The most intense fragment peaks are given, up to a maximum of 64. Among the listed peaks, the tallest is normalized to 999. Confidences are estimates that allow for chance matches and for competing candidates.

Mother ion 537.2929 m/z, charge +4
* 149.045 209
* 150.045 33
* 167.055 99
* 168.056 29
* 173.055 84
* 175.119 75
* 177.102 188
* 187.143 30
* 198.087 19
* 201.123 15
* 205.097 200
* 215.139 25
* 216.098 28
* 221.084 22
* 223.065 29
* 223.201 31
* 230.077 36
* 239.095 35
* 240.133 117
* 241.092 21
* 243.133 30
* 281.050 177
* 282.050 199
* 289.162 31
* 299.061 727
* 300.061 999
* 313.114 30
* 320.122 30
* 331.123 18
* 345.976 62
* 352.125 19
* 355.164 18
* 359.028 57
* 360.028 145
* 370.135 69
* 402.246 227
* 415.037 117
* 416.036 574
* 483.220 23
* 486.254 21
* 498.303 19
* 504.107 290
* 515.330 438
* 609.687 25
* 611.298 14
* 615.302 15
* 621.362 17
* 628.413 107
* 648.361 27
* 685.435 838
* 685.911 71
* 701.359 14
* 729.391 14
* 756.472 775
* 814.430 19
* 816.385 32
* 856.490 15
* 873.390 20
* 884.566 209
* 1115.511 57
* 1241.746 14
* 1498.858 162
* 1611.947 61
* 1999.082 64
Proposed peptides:
1) FGDGGTIEKDLEKAGIILNR [0.99]
Precursor mass error: -0.2 ppm
Matched intensity: 46%
Bonds covered: 14 of 19
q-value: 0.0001
Protein match: Serine hydroxymethyltransferase (glyA, A0A060HMT8)
Precursor neutral mass: 2145.142 Da
Order taken from the database: G4-T6, E8-K9, D10-E12
Peaks accounted for:
175.119: y1
289.162: y2
402.246: y3
515.330: y4
628.413: y5
685.435: y6
756.472: y7
884.566: y8
621.362: y11^2
1498.858: y13
1611.947: y14
609.687: y17^3
1999.082: y19
205.097: b2
320.122: b3
498.303: y4-17
177.102: a2
173.055: int(GD)
187.143: int(TI-28)
198.087: int(GGT-18)
215.139: int(TI)
216.098: int(GGT)
230.077: int(GDG)
243.133: int(IE)
331.123: int(DGGT)
486.254: int(IEKD)

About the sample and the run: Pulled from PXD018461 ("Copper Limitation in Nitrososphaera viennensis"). Derived from Nitrososphaera viennensis EN76. Sample details: strain: EN76; material: cells; treatment: copper limitation (TETA chelator); time: 13 days; extract: TRIzol protein extract. Proteolysis was carried out with trypsin. Tandem mass spectra were obtained on Q Exactive Plus. The software merged each recognised isotope cluster into one peak at charge 1.